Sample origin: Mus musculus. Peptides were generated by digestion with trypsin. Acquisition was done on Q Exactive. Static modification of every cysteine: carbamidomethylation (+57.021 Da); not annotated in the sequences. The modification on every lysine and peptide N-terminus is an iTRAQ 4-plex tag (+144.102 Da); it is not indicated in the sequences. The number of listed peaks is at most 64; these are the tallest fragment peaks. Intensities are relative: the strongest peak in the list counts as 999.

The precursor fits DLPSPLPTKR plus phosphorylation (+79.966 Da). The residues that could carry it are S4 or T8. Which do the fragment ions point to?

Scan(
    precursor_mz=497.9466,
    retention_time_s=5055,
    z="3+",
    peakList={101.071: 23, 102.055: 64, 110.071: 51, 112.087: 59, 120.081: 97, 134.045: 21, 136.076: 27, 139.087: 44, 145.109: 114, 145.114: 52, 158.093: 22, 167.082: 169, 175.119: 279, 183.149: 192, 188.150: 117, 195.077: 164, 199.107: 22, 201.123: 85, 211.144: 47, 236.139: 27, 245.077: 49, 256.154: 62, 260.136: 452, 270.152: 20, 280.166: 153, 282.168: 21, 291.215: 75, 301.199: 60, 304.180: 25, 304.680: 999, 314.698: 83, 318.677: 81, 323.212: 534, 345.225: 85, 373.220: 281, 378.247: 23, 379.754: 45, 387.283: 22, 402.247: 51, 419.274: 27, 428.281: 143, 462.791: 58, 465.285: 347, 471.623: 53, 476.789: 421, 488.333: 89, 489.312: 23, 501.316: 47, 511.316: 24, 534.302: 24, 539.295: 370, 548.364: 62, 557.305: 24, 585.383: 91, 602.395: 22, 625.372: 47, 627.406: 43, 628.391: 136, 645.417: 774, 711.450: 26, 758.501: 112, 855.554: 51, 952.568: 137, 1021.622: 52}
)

Checked against y4++ at 323.212, y6++ at 428.281 and y4+ at 645.417: S4 fits, no fit for T8. Modified at S4: DLPS[Phospho]PLPTKR.

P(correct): 0.99
Ion assignments: {"immonium R-NH3": 112.087, "cleaved tag": 145.109, "y1-NH3+": 158.093, "y1+": 175.119, "LP-CO internal": 183.149, "PT internal": 199.107, "LP internal": 211.144, "b1+": 260.136, "y4-NH3++": 314.698, "y4++": 323.212, "a2+": 345.225, "b2+": 373.220, "y5++": 379.754, "y6-H2O++": 419.274, "y6++": 428.281, "y7-H3PO4++": 462.791, "precursor-H3PO4+++": 465.285, "y8-H3PO4++": 511.316, "b4-H3PO4+": 539.295, "y3+": 548.364, "y4-H2O+": 627.406, "y4-NH3+": 628.391, "y4+": 645.417, "y5+": 758.501, "y6+": 855.554, "y8-H3PO4+": 1021.622}